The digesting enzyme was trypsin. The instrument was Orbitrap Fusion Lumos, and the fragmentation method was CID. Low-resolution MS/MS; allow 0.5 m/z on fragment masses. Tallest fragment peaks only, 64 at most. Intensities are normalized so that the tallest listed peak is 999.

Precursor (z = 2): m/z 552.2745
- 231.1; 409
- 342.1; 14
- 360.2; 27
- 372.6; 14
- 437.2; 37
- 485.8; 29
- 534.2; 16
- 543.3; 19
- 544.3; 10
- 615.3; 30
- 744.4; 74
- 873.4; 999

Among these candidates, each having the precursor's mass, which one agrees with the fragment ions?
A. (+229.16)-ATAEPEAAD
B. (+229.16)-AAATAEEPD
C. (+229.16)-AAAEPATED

B, which is (+229.16)-AAATAEEPD. Compare the matched b and y ions: 0 for A, 7 for B and 1 for C.

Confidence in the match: 99%
Labelled peaks: y2 (231.1); y3-H2O (342.1); y3 (360.2); b4 (544.3); b5 (615.3); b6 (744.4); b7 (873.4)